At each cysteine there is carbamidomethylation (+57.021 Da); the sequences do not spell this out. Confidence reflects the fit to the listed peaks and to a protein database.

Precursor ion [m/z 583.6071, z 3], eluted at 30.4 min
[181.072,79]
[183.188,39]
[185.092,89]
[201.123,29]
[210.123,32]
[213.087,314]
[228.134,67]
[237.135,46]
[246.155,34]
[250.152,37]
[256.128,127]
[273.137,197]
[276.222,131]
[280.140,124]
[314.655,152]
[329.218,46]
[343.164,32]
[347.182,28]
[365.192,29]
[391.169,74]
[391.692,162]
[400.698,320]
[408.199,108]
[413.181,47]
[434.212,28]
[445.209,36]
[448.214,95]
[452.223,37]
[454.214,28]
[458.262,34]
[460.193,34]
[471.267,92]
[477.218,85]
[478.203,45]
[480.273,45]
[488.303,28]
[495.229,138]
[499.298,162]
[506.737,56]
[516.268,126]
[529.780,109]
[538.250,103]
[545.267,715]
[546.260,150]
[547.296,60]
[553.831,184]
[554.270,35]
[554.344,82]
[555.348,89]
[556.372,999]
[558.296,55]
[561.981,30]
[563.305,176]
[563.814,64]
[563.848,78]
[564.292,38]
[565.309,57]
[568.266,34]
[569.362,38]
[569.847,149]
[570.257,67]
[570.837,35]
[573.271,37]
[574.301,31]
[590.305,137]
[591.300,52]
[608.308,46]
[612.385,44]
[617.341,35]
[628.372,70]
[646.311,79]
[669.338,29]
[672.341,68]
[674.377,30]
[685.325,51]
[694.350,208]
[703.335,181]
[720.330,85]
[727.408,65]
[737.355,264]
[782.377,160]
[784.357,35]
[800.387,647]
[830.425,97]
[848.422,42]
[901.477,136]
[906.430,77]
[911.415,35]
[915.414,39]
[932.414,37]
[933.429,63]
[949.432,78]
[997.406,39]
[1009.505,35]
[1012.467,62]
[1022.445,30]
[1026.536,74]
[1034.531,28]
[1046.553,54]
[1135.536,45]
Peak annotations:
* 448.21 = y4
* 545.27 = y5 +P
* 273.14 = y5^2
* 646.31 = y6 +T
* 703.34 = y7 +G
* 800.39 = y8 +P
* 400.70 = y8^2
* 915.41 = y9 +D
* 1012.47 = y10 +P
* 506.74 = y10^2
* 181.07 = b1 +(+43.01)-H
* 280.14 = b2 +V
* 408.20 = b3 +Q
* 495.23 = b4 +S
* 608.31 = b5 +L
* 737.36 = b6 +E
* 949.43 = b8 +PD
* 314.66 = y6-H2O^2
* 685.33 = y7-H2O
* 343.16 = y7-H2O^2
* 782.38 = y8-H2O
* 391.69 = y8-H2O^2
* 391.17 = b3-NH3
* 477.22 = b4-H2O
* 478.20 = b4-NH3
* 590.31 = b5-H2O
* 720.33 = b6-NH3
* 932.41 = b8-NH3
* 185.09 = internal PD-CO
* 201.12 = internal SL
* 213.09 = internal PD
* 228.13 = internal VQ
* 256.13 = internal PGT
Suggested sequence: (+43.01)-HVQSLEPDPGTPGSER (good, 90%)
Matched intensity: 48%; Bonds covered: 12 of 15; Taxon: Homo sapiens; Measured neutral mass: 1747.799 Da; Order taken from the database: G13-R16

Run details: Sample organism: Homo sapiens. Protease for the digest: trypsin. Fragmentation = HCD.